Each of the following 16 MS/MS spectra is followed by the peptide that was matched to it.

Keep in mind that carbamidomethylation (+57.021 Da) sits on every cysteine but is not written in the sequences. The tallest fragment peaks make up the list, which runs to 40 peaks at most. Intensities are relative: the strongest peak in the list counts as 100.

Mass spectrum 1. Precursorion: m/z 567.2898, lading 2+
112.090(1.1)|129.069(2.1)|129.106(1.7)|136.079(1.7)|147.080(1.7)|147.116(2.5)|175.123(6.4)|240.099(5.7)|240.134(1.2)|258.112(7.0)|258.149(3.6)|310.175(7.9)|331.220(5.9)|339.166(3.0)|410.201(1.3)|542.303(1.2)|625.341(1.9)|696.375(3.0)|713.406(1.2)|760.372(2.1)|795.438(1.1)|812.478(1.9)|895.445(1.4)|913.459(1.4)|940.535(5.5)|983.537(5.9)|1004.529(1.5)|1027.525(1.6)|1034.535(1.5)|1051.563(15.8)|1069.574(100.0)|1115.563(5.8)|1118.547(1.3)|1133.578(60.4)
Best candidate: EQVAM(+15.99)VERR [high]
Elemental formula: C45H80N16O16S | Explained intensity: 36% | Precursor neutral mass: 1132.565 Da | Order not shown by the fragments: V3-E7
Assignments:
y2 +RR: 331.220
y8: 1004.529
b2 +EQ: 258.112
y4-NH3: 542.303
y6-CH4SO: 713.406
y6-NH3: 760.372
y7-CH4SO: 812.478
y8-CH4SO: 940.535
b2-H2O: 240.099
b3-H2O: 339.166
b4-H2O: 410.201
p: 1133.578

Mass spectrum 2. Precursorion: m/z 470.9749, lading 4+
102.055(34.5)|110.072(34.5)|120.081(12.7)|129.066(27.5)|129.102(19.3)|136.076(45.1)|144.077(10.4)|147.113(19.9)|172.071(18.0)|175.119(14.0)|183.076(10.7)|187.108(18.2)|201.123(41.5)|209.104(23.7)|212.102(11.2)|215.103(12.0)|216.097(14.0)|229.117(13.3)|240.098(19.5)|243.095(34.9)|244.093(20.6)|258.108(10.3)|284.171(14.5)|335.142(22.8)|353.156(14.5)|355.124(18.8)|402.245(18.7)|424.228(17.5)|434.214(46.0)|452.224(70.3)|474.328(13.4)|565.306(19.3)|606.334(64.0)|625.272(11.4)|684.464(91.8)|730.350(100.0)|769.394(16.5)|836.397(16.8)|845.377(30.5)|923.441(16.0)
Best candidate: HAGSVIEAGDVDPDSFHK [high]
Elemental formula: C81H121N23O29 | Explained intensity: 51% | Precursor neutral mass: 1879.870 Da | Order not shown by the fragments: H1-A2, G3-S4, E7-V11, P13-F16
Assignments:
y1 +K: 147.113
y2 +H: 284.171
y6: 730.350
y7 +D: 845.377
b2 +HA: 209.104
b4 +GS: 353.156
b5 +V: 452.224
b6 +I: 565.306
y1-H2O: 129.102
b4-H2O: 335.142
b5-H2O: 434.214
a5: 424.228
int. AGS: 216.097
int. EAG-H2O: 240.098
int. AGD: 244.093
int. EAG: 258.108
immonium E: 102.055
immonium H: 110.072
immonium F: 120.081

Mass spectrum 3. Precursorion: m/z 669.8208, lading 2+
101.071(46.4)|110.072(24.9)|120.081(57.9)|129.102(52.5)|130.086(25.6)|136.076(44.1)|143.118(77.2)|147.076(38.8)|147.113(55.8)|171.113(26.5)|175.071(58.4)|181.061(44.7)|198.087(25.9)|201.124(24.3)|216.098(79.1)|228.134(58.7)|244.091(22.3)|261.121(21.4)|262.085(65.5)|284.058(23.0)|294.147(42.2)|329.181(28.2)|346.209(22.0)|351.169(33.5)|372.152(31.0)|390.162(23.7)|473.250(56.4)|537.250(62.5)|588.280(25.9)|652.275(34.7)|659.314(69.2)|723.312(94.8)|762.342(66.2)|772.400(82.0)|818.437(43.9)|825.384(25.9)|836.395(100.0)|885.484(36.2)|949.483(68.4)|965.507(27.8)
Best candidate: SSSQLLADWGM(+15.99)K [very high]
Elemental formula: C57H91N15O20S | Explained intensity: 59% | Precursor neutral mass: 1337.627 Da | Order not shown by the fragments: S3-Q4
Assignments:
y1 +K: 147.113
y2 +M(+15.99): 294.147
y3 +G: 351.169
y4 +W: 537.250
y5 +D: 652.275
y6 +A: 723.312
y7 +L: 836.395
y8 +L: 949.483
b2 +SS: 175.071
b4 +SQ: 390.162
y1-H2O: 129.102
y1-NH3: 130.086
y4-CH4SO: 473.250
y5-CH4SO: 588.280
y6-CH4SO: 659.314
y7-CH4SO: 772.400
y8-CH4SO: 885.484
b3-H2O: 244.091
b4-H2O: 372.152
a2: 147.076
int. SQL: 329.181
immonium Q: 101.071

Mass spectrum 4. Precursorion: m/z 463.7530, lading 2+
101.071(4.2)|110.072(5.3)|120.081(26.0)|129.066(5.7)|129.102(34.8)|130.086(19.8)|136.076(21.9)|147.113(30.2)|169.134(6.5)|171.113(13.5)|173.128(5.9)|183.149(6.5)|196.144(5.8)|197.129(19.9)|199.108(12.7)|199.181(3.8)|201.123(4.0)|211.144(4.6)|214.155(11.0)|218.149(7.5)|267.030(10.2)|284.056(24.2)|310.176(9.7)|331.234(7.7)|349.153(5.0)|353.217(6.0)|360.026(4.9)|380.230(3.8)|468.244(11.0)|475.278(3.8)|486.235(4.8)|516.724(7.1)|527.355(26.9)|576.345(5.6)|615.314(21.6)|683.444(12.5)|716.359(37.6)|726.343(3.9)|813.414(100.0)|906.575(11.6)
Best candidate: IPTFSAYK [very high]
Elemental formula: C45H67N9O12 | Explained intensity: 62% | Precursor neutral mass: 925.491 Da | Order not shown by the fragments: S5-A6
Assignments:
y1 +K: 147.113
y2 +Y: 310.176
y4 +SA: 468.244
y5 +F: 615.314
y6 +T: 716.359
y7 +P: 813.414
b2 +IP: 211.144
y1-H2O: 129.102
y1-NH3: 130.086
a2: 183.149
int. PT-CO: 171.113
int. PT: 199.108
immonium F: 120.081
immonium Y: 136.076

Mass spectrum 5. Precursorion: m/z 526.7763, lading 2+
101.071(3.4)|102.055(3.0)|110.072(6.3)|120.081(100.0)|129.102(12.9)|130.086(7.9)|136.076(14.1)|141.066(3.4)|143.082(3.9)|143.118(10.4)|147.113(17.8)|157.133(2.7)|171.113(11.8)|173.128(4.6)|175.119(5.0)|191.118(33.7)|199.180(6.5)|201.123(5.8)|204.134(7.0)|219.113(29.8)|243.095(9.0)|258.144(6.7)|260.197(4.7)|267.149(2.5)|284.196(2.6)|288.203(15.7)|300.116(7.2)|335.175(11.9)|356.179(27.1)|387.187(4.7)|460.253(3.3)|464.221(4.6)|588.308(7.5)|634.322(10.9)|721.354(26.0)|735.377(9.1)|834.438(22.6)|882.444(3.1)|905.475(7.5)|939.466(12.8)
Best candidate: FALSGLEMGK [very high]
Elemental formula: C47H77N11O14S | Explained intensity: 69% | Precursor neutral mass: 1051.538 Da | Order not shown by the fragments: G5-L6
Assignments:
y1 +K: 147.113
y2 +G: 204.134
y3 +M: 335.175
y4 +E: 464.221
y6 +GL: 634.322
y7 +S: 721.354
y8 +L: 834.438
y9 +A: 905.475
b2 +FA: 219.113
y1-H2O: 129.102
y1-NH3: 130.086
a2: 191.118
int. GL-CO: 143.118
int. GL: 171.113
int. LS-CO: 173.128
int. LS: 201.123
int. LSG: 258.144
int. SGLE: 387.187
immonium E: 102.055
immonium F: 120.081

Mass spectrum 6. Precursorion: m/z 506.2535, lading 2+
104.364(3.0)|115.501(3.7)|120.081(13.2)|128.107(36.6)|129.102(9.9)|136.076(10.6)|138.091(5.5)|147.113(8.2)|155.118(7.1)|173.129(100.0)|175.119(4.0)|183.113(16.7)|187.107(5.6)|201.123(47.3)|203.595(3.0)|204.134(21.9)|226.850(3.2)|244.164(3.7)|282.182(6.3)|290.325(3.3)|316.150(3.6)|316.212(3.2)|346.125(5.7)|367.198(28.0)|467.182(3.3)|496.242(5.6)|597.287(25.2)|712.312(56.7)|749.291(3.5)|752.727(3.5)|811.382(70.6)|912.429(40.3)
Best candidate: VTVDTEYGK [very high]
Elemental formula: C44H70N10O17 | Explained intensity: 82% | Precursor neutral mass: 1010.492 Da | Order not shown by the fragments: none
Assignments:
y1 +K: 147.113
y2 +G: 204.134
y3 +Y: 367.198
y4 +E: 496.242
y5 +T: 597.287
y6 +D: 712.312
y7 +V: 811.382
y8 +T: 912.429
b2 +VT: 201.123
y1-H2O: 129.102
y2-NH3: 187.107
b2-H2O: 183.113
b3-H2O: 282.182
a2: 173.129
int. TVD: 316.150
int. DTE: 346.125
immonium Y: 136.076

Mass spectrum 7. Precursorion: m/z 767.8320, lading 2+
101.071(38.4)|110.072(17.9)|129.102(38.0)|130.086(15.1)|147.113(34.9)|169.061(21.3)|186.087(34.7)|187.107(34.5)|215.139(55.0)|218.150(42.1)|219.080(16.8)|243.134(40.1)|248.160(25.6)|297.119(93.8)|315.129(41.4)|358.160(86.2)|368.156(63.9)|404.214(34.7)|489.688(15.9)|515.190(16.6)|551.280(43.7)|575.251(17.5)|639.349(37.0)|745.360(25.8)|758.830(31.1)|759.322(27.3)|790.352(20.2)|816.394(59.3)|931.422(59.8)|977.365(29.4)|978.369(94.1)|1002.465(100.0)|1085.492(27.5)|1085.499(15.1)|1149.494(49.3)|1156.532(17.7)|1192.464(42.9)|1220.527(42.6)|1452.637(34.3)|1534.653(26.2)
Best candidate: EGQAM(+15.99)ADAGHFGEAK [very high]
Elemental formula: C63H95N19O24S | Explained intensity: 65% | Precursor neutral mass: 1533.649 Da | Order not shown by the fragments: E1-Q3, G9-H10, G12-E13
Assignments:
y1 +K: 147.113
y2 +A: 218.150
y4 +GE: 404.214
y5 +F: 551.280
y7 +GH: 745.360
y8 +A: 816.394
y9 +D: 931.422
y10 +A: 1002.465
y11 +M(+15.99): 1149.494
y11++: 575.251
y12 +A: 1220.527
b3 +EGQ: 315.129
y1-H2O: 129.102
y1-NH3: 130.086
y11-CH4SO: 1085.499
y12-CH4SO: 1156.532
b2-H2O: 169.061
b3-H2O: 297.119
b4-H2O: 368.156
b5-H2O: 515.190
p-H2O++: 758.830
p-NH3++: 759.322
p: 1534.653
int. GQ: 186.087
int. AM(+15.99): 219.080
immonium Q: 101.071
immonium H: 110.072

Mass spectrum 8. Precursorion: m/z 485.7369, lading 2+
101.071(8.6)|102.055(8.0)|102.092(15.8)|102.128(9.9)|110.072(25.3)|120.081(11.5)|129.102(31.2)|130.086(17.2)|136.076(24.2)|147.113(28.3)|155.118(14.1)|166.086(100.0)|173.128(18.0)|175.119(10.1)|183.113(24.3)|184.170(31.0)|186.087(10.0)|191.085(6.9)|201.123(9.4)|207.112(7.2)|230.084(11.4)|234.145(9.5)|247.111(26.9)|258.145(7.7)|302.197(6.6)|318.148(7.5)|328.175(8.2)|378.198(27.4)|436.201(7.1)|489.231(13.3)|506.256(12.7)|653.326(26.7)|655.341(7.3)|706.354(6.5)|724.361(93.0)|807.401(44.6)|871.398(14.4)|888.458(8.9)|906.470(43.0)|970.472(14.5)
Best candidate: VM(+15.99)AFQGSSK [very high]
Elemental formula: C41H67N11O14S | Explained intensity: 53% | Precursor neutral mass: 969.459 Da | Order not shown by the fragments: G6-S7
Assignments:
y1 +K: 147.113
y2 +S: 234.145
y4 +GS: 378.198
y5 +Q: 506.256
y6 +F: 653.326
y7 +A: 724.361
y8 +M(+15.99): 871.398
y8++: 436.201
b2 +VM(+15.99): 247.111
b3 +A: 318.148
y1-H2O: 129.102
y1-NH3: 130.086
y5-NH3: 489.231
y7-H2O: 706.354
y8-CH4SO: 807.401
b2-CH4SO: 183.113
p: 970.472
immonium Q: 101.071
immonium F: 120.081

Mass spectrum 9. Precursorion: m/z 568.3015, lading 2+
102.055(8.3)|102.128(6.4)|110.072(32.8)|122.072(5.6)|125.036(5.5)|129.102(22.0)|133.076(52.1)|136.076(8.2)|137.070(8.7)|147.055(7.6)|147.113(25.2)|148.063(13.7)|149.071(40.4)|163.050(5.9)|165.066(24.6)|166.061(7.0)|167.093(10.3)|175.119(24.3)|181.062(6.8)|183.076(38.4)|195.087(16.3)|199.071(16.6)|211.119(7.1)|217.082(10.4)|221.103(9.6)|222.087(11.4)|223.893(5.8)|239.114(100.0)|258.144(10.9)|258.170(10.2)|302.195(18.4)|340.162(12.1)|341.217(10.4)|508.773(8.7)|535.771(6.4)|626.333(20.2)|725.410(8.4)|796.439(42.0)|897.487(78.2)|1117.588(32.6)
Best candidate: THTAVSGVAHR [very high]
Elemental formula: C47H78N18O15 | Explained intensity: 45% | Precursor neutral mass: 1134.588 Da | Order not shown by the fragments: T1-H2, S6-H10
Assignments:
y1 +R: 175.119
y6: 626.333
y7 +V: 725.410
y8 +A: 796.439
y9 +T: 897.487
b2 +TH: 239.114
b3 +T: 340.162
y10-H2O++: 508.773
b2-H2O: 221.103
a2: 211.119
int. AVS: 258.144
immonium H: 110.072

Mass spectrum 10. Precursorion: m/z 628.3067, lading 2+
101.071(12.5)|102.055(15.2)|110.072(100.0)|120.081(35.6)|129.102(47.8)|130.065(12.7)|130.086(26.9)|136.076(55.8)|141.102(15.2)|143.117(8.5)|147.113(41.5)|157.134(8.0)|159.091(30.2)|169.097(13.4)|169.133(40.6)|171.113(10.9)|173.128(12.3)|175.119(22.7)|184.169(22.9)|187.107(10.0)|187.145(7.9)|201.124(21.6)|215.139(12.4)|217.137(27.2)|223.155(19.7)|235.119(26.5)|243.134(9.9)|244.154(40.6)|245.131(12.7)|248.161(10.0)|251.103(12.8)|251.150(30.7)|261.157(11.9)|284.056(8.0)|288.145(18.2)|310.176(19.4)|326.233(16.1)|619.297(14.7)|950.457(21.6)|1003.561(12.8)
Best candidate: HPAPEDWLYK [high]
Elemental formula: C60H82N14O16 | Explained intensity: 47% | Precursor neutral mass: 1254.599 Da | Order not shown by the fragments: H1-P2, P4-L8
Assignments:
y1 +K: 147.113
y2 +Y: 310.176
y7: 950.457
b2 +HP: 235.119
y1-H2O: 129.102
y1-NH3: 130.086
b3-H2O: 288.145
p-H2O++: 619.297
immonium E: 102.055
immonium H: 110.072
immonium Y: 136.076
immonium W: 159.091

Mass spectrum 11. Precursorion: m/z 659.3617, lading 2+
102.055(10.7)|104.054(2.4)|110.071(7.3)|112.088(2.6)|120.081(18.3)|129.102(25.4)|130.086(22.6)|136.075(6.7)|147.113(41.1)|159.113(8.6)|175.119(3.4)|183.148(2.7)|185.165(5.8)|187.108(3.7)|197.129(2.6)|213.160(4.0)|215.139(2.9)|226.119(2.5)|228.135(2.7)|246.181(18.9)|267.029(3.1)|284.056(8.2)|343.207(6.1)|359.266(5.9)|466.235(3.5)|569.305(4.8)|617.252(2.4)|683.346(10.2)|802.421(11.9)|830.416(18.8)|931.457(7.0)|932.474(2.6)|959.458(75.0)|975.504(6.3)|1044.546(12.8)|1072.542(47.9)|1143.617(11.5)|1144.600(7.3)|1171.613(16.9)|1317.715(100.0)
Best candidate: SVRPENFELVK [very high]
Elemental formula: C59H96N16O18 | Explained intensity: 87% | Precursor neutral mass: 1316.709 Da | Order not shown by the fragments: S1-V2, P4-E5
Assignments:
y1 +K: 147.113
y2 +V: 246.181
y3 +L: 359.266
b2 +SV: 187.108
b3 +R: 343.207
b5 +PE: 569.305
b6 +N: 683.346
b7 +F: 830.416
b8 +E: 959.458
b9 +L: 1072.542
b10 +V: 1171.613
y1-H2O: 129.102
y1-NH3: 130.086
a2: 159.113
a7: 802.421
a9: 1044.546
a10: 1143.617
p: 1317.715
int. LV-CO: 185.165
int. LV: 213.160
immonium E: 102.055
immonium R-NH3: 112.088
immonium F: 120.081

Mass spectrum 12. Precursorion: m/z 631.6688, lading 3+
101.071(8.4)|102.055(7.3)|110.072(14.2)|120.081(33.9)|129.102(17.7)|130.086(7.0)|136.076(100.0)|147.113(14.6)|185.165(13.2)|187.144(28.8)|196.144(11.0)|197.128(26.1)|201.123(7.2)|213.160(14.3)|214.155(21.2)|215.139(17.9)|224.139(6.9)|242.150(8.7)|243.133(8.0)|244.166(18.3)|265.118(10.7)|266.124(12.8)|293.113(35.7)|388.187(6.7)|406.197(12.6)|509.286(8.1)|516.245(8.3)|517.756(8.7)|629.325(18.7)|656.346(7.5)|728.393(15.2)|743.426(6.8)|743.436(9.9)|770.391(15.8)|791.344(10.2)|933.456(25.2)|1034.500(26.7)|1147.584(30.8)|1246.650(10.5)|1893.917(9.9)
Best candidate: QLYELVLTYNFHQPK [very high]
Elemental formula: C90H133N21O24 | Explained intensity: 92% | Precursor neutral mass: 1891.985 Da | Order not shown by the fragments: Q1-L2, Y3-L5, H12-Q13
Assignments:
y1 +K: 147.113
y2 +P: 244.166
y4 +HQ: 509.286
y5 +F: 656.346
y6 +N: 770.391
y7 +Y: 933.456
y8 +T: 1034.500
y8++: 517.756
y9 +L: 1147.584
y10 +V: 1246.650
b2 +QL: 242.150
y1-H2O: 129.102
y1-NH3: 130.086
b2-H2O: 224.139
b3-NH3: 388.187
b4-H2O: 516.245
b5-H2O: 629.325
b6-H2O: 728.393
a1: 101.071
a2: 214.155
int. LV-CO: 185.165
int. LT-CO: 187.144
int. LT-H2O: 197.128
int. LV: 213.160
int. LT: 215.139
int. EL: 243.133
int. TY: 265.118
int. HQ: 266.124
int. YE: 293.113
int. LYE: 406.197
immonium E: 102.055
immonium H: 110.072
immonium F: 120.081
immonium Y: 136.076

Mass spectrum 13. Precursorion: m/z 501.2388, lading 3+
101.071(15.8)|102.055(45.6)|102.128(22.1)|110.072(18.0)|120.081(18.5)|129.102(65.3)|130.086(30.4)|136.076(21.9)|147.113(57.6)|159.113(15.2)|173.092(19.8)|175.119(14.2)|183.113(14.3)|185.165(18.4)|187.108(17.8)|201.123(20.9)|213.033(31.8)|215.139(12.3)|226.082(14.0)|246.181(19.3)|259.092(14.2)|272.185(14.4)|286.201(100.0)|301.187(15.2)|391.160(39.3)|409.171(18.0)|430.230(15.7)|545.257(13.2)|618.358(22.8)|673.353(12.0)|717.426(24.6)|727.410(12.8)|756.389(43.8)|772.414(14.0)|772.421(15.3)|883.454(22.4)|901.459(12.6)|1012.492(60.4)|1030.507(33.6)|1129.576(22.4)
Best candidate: ENEVEEVKDEGPK [very high]
Elemental formula: C62H100N16O27 | Explained intensity: 43% | Precursor neutral mass: 1500.695 Da | Order not shown by the fragments: E1-E3, G11-P12
Assignments:
y1 +K: 147.113
y3 +GP: 301.187
y4 +E: 430.230
y5 +D: 545.257
y6 +K: 673.353
y7 +V: 772.421
y8 +E: 901.459
y9 +E: 1030.507
y10 +V: 1129.576
y1-H2O: 129.102
y1-NH3: 130.086
y8-H2O: 883.454
y9-H2O: 1012.492
b2-H2O: 226.082
a1: 102.055

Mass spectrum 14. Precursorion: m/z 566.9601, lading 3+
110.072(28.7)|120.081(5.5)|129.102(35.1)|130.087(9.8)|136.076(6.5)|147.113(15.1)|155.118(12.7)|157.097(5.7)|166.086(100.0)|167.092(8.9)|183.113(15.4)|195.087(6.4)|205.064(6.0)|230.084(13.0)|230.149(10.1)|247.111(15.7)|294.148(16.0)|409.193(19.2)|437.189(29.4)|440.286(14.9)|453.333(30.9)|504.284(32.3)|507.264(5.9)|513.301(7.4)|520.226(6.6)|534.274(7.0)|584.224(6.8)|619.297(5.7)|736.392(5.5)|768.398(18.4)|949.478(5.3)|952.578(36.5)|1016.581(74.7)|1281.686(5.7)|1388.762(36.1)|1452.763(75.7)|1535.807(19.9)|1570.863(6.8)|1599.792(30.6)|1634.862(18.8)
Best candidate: VM(+15.99)GNAGHPSSLKPIM(+15.99)K [high]
Elemental formula: C72H123N21O22S2 | Explained intensity: 60% | Precursor neutral mass: 1697.858 Da | Order not shown by the fragments: G3-N4, A5-H7, P8-K12, P13-I14
Assignments:
y1 +K: 147.113
y2 +M(+15.99): 294.148
y4 +PI: 504.284
y9: 1016.581
y12 +AGH: 1281.686
y14 +GN: 1452.763
y15 +M(+15.99): 1599.792
b2 +VM(+15.99): 247.111
y1-H2O: 129.102
y1-NH3: 130.087
y2-CH4SO: 230.149
y4-CH4SO: 440.286
y9-CH4SO: 952.578
y14-CH4SO: 1388.762
y15-CH4SO: 1535.807
b2-CH4SO: 183.113
b7-CH4SO: 619.297
int. PSSLK: 513.301
immonium H: 110.072

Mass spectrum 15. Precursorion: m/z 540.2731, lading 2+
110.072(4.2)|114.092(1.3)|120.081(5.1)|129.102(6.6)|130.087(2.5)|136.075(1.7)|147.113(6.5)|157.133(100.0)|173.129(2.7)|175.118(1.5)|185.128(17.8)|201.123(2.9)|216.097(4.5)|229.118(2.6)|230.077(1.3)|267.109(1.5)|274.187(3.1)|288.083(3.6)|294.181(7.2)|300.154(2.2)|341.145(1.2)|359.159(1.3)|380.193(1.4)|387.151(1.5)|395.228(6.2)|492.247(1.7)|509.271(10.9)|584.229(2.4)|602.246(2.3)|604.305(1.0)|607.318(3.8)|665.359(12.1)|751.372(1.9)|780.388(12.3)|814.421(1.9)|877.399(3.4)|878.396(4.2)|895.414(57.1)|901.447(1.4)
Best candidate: AIDDGVNTFK [very high]
Elemental formula: C47H74N12O17 | Explained intensity: 88% | Precursor neutral mass: 1078.532 Da | Order not shown by the fragments: A1-I2, G5-V6
Assignments:
y1 +K: 147.113
y2 +F: 294.181
y3 +T: 395.228
y4 +N: 509.271
y6 +GV: 665.359
y7 +D: 780.388
y8 +D: 895.414
b2 +AI: 185.128
b3 +D: 300.154
y1-H2O: 129.102
y1-NH3: 130.087
y4-NH3: 492.247
y8-H2O: 877.399
y8-NH3: 878.396
a2: 157.133
int. ID-CO: 201.123
int. NT: 216.097
int. ID: 229.118
int. DDG: 288.083
int. DDGV: 387.151
immonium F: 120.081

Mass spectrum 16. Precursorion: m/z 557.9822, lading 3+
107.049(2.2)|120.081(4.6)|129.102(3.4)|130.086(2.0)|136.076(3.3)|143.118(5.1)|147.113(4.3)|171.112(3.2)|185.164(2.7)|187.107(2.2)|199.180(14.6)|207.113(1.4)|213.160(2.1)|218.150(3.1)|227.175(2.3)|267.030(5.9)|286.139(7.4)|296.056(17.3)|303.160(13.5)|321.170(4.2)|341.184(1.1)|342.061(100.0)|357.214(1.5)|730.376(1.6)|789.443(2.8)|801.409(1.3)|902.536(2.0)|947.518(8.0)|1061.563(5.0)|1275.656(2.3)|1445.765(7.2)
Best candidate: IIGIDVNPDKFEIAK [high]
Elemental formula: C77H126N18O23 | Explained intensity: 28% | Precursor neutral mass: 1670.925 Da | Order not shown by the fragments: G3-I4, D5-V6, P8-I13
Assignments:
y1 +K: 147.113
y2 +A: 218.150
y8: 947.518
y9 +N: 1061.563
y11 +DV: 1275.656
y13 +GI: 1445.765
b2 +II: 227.175
y1-H2O: 129.102
y1-NH3: 130.086
a2: 199.180
int. GID: 286.139
int. PDK: 341.184
int. PDKFEI: 730.376
immonium F: 120.081

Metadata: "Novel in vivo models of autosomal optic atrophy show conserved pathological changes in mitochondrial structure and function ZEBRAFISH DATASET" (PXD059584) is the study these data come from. Species sampled: Danio rerio. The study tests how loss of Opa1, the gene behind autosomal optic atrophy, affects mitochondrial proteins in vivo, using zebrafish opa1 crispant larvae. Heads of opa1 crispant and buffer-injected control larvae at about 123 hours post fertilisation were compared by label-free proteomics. For digestion, trypsin was used. The mass spectrometer was Q Exactive. Where isotope peaks gave a fragment's charge, it was converted to its singly charged m/z.